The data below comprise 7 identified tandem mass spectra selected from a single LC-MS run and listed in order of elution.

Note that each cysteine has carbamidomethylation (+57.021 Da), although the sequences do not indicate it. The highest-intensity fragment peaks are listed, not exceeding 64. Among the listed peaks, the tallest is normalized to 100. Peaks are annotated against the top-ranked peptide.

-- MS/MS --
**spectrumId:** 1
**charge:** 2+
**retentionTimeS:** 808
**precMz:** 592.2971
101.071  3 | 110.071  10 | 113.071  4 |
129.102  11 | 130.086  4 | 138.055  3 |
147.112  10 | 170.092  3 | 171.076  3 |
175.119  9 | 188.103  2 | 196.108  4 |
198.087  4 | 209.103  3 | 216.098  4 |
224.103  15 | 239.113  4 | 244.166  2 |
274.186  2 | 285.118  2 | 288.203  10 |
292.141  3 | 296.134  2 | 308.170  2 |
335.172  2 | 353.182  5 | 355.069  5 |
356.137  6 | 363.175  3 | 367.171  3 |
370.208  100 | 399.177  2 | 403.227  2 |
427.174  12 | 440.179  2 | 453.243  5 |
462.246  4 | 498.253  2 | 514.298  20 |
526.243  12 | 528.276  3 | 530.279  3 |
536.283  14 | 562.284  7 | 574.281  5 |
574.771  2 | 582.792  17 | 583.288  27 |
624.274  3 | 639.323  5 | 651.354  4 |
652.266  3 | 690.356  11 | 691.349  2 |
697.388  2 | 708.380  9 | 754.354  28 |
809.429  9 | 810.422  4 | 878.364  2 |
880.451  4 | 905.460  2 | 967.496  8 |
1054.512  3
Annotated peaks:
175.119 → y_1
288.203 → y_2
514.298 → y_4
651.354 → y_5
708.380 → y_6
809.429 → y_7
880.451 → y_8
967.496 → y_9
1054.512 → y_10
216.098 → b_2
690.356 → y_6-H2O
691.349 → y_6-NH3
198.087 → b_2-H2O
285.118 → b_3-H2O
652.266 → b_7-NH3
878.364 → b_9-NH3
101.071 → a_1
188.103 → a_2
582.792 → parent-H2O 2+
583.288 → parent-NH3 2+
292.141 → int GHP
296.134 → int TGH
367.171 → int ATGH
110.071 → Imm-H
Call: QSSATGHPEIR as its M+1 isotope
ID confidence: 99%
Modifications: none
Bond coverage: 9 of 10

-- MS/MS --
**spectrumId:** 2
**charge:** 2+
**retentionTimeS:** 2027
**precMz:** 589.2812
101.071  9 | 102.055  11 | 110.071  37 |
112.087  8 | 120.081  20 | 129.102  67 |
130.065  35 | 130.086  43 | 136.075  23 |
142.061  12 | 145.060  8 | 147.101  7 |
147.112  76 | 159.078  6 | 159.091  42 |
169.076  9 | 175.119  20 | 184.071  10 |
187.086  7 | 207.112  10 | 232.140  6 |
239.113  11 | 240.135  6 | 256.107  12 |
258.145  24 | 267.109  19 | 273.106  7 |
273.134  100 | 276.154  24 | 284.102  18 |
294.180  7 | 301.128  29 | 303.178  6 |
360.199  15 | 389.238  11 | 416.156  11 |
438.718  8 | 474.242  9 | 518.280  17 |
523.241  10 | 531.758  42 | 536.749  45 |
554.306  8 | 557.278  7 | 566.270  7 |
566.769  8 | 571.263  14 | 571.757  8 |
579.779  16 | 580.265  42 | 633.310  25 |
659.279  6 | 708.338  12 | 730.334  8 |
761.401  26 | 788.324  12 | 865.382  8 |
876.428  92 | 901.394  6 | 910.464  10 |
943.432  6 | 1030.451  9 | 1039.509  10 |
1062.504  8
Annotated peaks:
147.112 → y_1
276.154 → y_2
389.238 → y_3
518.280 → y_4
633.310 → y_5
761.401 → y_6
876.428 → y_7
438.718 → y_7 2+
1062.504 → y_8
531.758 → y_8 2+
301.128 → b_2
416.156 → b_3
659.279 → b_5
788.324 → b_6
901.394 → b_7
1030.451 → b_8
129.102 → y_1-H2O
130.086 → y_1-NH3
258.145 → y_2-H2O
523.241 → y_8-NH3 2+
284.102 → b_2-NH3
273.134 → a_2
579.779 → parent-H2O 2+
580.265 → parent-NH3 2+
102.055 → Imm-E
159.091 → Imm-W
Call: NWDKDELEK as its M+1 isotope
ID confidence: 99%
Modifications: none
Bond coverage: 8 of 8

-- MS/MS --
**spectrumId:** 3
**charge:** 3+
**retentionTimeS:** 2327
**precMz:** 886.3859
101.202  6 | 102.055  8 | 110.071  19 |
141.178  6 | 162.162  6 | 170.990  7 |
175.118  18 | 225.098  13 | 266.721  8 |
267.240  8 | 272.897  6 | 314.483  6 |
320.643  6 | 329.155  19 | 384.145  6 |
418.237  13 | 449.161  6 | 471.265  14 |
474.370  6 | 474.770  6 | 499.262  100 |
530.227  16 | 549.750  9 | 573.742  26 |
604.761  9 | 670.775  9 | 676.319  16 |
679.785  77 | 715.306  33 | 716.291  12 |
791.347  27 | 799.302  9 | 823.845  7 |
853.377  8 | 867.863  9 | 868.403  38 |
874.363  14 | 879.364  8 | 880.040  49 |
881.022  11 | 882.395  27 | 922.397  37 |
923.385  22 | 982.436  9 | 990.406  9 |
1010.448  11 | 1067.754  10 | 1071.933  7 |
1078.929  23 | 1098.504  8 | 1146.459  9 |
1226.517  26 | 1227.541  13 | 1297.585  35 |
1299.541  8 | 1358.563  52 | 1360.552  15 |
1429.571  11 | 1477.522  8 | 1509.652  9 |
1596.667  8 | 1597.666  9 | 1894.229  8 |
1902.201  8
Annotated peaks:
175.118 → y_1
418.237 → y_4
676.319 → y_6
791.347 → y_7
922.397 → y_8
530.227 → y_9 2+
573.742 → y_10 2+
1358.563 → y_12
679.785 → y_12 2+
1429.571 → y_13
715.306 → y_13 2+
1078.929 → y_20 2+
329.155 → b_3
499.262 → b_5
882.395 → b_9
1010.448 → b_10
1226.517 → b_12
1297.585 → b_13
1509.652 → b_15
1596.667 → b_16
990.406 → b_19 2+
670.775 → y_12-H2O 2+
604.761 → b_12-H2O 2+
1146.459 → b_22-NH3 2+
471.265 → a_5
880.040 → parent-NH3 3+
225.098 → int SH
102.055 → Imm-E
110.071 → Imm-H
1597.666 → b_16 isotope
Call: RGDAVPNGDQSEAPDSHMDEEATAR as its M+2 isotope
ID confidence: 99%
Modifications: none
Bond coverage: 13 of 24

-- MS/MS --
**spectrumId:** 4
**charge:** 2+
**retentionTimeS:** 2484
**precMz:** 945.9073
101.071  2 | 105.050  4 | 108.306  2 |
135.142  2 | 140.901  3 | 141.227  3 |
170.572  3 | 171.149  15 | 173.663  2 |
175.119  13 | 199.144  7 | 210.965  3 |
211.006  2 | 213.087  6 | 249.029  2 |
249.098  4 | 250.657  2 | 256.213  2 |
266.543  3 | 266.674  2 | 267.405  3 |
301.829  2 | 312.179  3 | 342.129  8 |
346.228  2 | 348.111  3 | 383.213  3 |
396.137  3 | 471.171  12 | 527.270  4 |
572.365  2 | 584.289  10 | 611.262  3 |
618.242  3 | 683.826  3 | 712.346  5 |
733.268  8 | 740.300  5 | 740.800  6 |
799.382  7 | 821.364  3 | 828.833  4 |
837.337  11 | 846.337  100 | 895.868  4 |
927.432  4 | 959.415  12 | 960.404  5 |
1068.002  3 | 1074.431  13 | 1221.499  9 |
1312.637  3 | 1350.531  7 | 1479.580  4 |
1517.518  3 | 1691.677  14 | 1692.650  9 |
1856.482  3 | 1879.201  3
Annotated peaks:
175.119 → y_1
312.179 → y_2
383.213 → y_3
527.270 → y_5
584.289 → y_6
712.346 → y_7
799.382 → y_8
959.415 → y_9
1074.431 → y_10
1221.499 → y_11
611.262 → y_11 2+
1350.531 → y_12
1479.580 → y_13
740.300 → y_13 2+
1691.677 → y_15
846.337 → y_15 2+
895.868 → y_16 2+
199.144 → b_2
837.337 → y_15-H2O 2+
171.149 → a_2
213.087 → int PD
342.129 → int PDE
471.171 → int PDEE
618.242 → int PDEEF
733.268 → int PDEEFD
101.071 → Imm-Q
740.800 → y_13 2+ isotope
Call: VVPDEEFDCSQGGSAHR as its M+1 isotope
ID confidence: 99%
Modifications: only the fixed ones
Bond coverage: 14 of 16

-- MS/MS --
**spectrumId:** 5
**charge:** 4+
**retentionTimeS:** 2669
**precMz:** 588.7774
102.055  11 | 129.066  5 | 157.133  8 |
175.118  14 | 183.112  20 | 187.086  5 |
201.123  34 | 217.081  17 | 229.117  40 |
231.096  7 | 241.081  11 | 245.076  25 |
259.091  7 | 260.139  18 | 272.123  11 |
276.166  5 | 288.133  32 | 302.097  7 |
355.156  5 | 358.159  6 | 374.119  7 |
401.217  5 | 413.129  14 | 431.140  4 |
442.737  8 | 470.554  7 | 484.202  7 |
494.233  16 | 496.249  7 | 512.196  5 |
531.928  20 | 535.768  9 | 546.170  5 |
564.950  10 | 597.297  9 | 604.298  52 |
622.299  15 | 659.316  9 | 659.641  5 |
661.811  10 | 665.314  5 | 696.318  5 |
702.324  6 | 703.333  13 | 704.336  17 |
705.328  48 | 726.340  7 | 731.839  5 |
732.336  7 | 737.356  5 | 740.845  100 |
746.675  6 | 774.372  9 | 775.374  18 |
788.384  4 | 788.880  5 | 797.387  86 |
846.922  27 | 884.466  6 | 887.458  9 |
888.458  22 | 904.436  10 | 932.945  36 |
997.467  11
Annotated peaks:
175.118 → y_1
884.466 → y_7
442.737 → y_7 2+
535.768 → y_9 2+
604.298 → y_10 2+
661.811 → y_11 2+
705.328 → y_12 2+
470.554 → y_12 3+
740.845 → y_13 2+
494.233 → y_13 3+
797.387 → y_14 2+
531.928 → y_14 3+
846.922 → y_15 2+
564.950 → y_15 3+
904.436 → y_16 2+
932.945 → y_17 2+
622.299 → y_17 3+
997.467 → y_18 2+
665.314 → y_18 3+
746.675 → y_20 3+
229.117 → b_2
358.159 → b_3
696.318 → y_12-H2O 2+
731.839 → y_13-H2O 2+
732.336 → y_13-NH3 2+
788.384 → y_14-H2O 2+
788.880 → y_14-NH3 2+
201.123 → a_2
217.081 → int DE-CO
231.096 → int EE-CO
241.081 → int EE-H2O
245.076 → int DE
259.091 → int EE
272.123 → int GDV
302.097 → int EGD
374.119 → int DEE
431.140 → int DEEG
102.055 → Imm-E
Call: LDEEGDVLASDHADRPQAQER as its M+1 isotope
ID confidence: 99%
Modifications: none
Bond coverage: 14 of 20

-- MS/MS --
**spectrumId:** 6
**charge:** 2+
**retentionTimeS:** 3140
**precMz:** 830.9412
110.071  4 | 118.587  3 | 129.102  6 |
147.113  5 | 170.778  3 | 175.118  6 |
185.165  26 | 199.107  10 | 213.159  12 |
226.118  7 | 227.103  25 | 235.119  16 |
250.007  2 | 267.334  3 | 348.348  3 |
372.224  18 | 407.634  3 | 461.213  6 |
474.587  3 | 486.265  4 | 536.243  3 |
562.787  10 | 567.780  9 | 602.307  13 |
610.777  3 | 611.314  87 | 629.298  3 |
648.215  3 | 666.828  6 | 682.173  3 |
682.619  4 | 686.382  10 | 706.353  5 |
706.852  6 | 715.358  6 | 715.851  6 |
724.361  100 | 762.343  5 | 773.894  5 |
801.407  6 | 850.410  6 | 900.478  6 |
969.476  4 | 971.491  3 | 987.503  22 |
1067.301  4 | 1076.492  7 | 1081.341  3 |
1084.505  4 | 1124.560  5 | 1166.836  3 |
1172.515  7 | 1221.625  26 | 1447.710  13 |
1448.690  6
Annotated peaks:
147.113 → y_1
372.224 → y_3
486.265 → y_4
686.382 → y_6
801.407 → y_7
900.478 → y_8
987.503 → y_9
1124.560 → y_10
562.787 → y_10 2+
1221.625 → y_11
611.314 → y_11 2+
1447.710 → y_13
724.361 → y_13 2+
773.894 → y_14 2+
213.159 → b_2
129.102 → y_1-H2O
602.307 → y_11-H2O 2+
666.828 → y_12-H2O 2+
715.358 → y_13-H2O 2+
715.851 → y_13-NH3 2+
185.165 → a_2
199.107 → int PE-CO
226.118 → int PQ
227.103 → int PE
235.119 → int PH
461.213 → int PEPH
536.243 → int PHSVD
110.071 → Imm-H
Call: LVPEPHSVDLSNPQK as its M+1 isotope
ID confidence: 99%
Modifications: none
Bond coverage: 11 of 14

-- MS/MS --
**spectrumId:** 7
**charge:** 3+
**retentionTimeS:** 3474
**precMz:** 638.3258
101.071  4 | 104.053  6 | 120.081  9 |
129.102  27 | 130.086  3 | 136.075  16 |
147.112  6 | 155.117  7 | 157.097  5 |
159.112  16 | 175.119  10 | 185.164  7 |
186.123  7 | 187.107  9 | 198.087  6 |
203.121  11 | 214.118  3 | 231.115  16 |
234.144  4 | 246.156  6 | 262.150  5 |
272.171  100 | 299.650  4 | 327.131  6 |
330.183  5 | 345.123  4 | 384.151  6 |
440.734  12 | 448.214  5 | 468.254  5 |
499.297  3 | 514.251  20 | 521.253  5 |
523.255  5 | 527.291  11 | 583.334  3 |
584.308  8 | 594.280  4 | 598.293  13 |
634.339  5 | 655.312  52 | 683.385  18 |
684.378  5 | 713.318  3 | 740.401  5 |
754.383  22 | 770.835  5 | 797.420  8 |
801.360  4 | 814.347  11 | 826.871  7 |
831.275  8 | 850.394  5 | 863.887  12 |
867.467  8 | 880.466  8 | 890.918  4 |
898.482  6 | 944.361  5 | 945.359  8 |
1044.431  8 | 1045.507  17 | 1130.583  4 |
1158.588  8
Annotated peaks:
175.119 → y_1
272.171 → y_2
598.293 → y_5
299.650 → y_5 2+
655.312 → y_6
754.383 → y_7
867.467 → y_8
527.291 → b_5
584.308 → b_6
683.385 → b_7
740.401 → b_8
797.420 → b_9
898.482 → b_10
1045.507 → b_11
523.255 → b_11 2+
1158.588 → b_12
880.466 → b_10-H2O
440.734 → b_10-H2O 2+
514.251 → b_11-H2O 2+
499.297 → a_5
129.102 → int VG-CO
157.097 → int VG
214.118 → int GVG
327.131 → int PND
384.151 → int GPND
104.053 → Imm-M
Call: RDVGVGVGGTM(+15.99)LVGPNDPR as its M+1 isotope
ID confidence: 90%
Modifications: oxidation on M11
Bond coverage: 12 of 18

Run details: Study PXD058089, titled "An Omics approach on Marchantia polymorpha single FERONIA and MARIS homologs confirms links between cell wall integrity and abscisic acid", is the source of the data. The sample material stems from Marchantia polymorpha. Thalli with rhizoids ground, urea/DTT extraction, chloroform-methanol precipitation, trypsin digest; pooled library SCX StageTip fractionation; EASY-nLC 1200 C18 nanoLC, Q Exactive Plus, data-dependent Top15 HCD. Sample conditions: run type: fraction series; material: thallus with rhizoids; pooled conditions: Tak-1, Tak-2, Mpfer-1, Mpmri-1; extract: strong cation exchange fractionation; fraction: SCX fraction 7. The digesting enzyme was trypsin. Instrument and fragmentation method: Q Exactive Plus, HCD.